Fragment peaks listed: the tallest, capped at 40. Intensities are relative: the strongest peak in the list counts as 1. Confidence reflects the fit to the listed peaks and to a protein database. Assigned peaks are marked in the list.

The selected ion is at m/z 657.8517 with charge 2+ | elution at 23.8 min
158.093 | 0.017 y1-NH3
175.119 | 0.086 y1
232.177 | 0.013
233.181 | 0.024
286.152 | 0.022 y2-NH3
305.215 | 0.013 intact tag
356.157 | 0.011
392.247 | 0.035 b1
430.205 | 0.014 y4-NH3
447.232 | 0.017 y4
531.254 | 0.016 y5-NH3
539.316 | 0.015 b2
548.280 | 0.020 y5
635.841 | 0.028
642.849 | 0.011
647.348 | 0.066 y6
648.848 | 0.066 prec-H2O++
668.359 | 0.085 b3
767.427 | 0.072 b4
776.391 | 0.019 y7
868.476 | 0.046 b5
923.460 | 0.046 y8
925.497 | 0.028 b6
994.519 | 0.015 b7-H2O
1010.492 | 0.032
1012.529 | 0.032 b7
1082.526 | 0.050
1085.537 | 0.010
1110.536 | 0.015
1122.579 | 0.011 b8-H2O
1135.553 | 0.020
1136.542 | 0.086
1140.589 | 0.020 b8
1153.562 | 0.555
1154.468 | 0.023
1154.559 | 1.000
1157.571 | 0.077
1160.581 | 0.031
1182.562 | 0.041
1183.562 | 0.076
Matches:
  (tmtpro)-SFEVTGSQR: 99%
Chemical formula: C50[13C]7H92N14[15N]2O19
Calculated monoisotopic mass: 1313.6900 Da
Mass error: -0.9 ppm
Backbone bonds with an ion: 8 of 8
Protein match: Ryanodine receptor 2, cardiac (Ryr2, A0A1Y7VJP1)
Location: 139-147
Taxon: Mus musculus
Precursor neutral mass: 1313.689 Da

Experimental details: The biological material was derived from Mus musculus. The sample: extract: streptavidin-enriched biotinylated proteins; fraction: fraction 5. The peptides result from digestion with trypsin. The data were collected using HCD fragmentation.